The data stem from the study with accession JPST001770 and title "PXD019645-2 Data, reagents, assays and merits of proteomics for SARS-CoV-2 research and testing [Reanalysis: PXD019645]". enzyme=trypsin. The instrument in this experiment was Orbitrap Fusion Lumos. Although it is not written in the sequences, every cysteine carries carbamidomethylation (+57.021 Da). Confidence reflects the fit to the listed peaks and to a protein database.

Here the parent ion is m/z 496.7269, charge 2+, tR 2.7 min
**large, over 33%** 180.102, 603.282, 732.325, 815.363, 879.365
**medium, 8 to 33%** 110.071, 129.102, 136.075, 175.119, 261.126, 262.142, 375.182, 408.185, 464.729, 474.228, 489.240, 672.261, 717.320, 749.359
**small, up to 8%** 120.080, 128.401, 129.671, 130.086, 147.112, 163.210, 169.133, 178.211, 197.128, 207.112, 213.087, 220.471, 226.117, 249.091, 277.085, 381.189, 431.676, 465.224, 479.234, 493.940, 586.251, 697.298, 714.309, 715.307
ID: IM[+15.9949]ENGQER (almost certain)
Calculated monoisotopic mass: 991.4393 Da
Matched intensity: 52%
Bond coverage: 5 of 7
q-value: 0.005
Ion assignments:
732.325 y(6)
879.365 y(7)
603.282 y(5)
815.363 y(7)-CH4SO
464.729 parent-CH4SO++
175.119 y(1)
489.240 y(4)
672.261 b(6)-NH3
261.126 b(2)
197.128 b(2)-CH4SO
714.309 y(6)-H2O
586.251 y(5)-NH3
277.085 int M[+15.9949]E
249.091 int M[+15.9949]E-CO